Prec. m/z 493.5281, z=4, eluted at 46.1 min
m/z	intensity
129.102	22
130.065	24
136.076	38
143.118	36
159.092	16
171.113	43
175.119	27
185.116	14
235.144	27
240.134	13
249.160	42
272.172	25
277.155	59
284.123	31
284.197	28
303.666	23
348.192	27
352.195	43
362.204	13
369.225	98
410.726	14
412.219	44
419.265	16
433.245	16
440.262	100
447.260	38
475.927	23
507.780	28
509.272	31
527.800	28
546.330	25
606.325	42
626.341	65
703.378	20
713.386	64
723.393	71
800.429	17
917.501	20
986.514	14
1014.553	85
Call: VAIYVPGEKPPPPWAPPR
Confidence in the match: 99%
PTMs: none; Elemental formula: C96H143N23O22; Calculated monoisotopic mass: 1970.0778 Da; Backbone bonds with an ion: 13 of 17; Precursor neutral mass: 1970.083 Da
Identified fragments:
y1 175.119
y2 272.172
y3 369.225
y3++ 185.116
y4 440.262
y5 626.341
y6 723.393
y6++ 362.204
y7++ 410.726
y8 917.501
y9 1014.553
y9++ 507.780
y13++ 713.386
y13+++ 475.927
b2 171.113
b3 284.197
b4 447.260
b5 546.330
b10++ 527.800
y3-NH3 352.195
a2 143.118
a4 419.265
IY-CO internal 249.160
IY internal 277.155
PGE internal 284.123
AIY internal 348.192
PGEK internal 412.219
PGEKP internal 509.272
PGEKPP internal 606.325
immonium Y 136.076
immonium W 159.092

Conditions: Taxonomy: Homo sapiens. The digesting enzyme was trypsin. MS/MS fragmentation: HCD.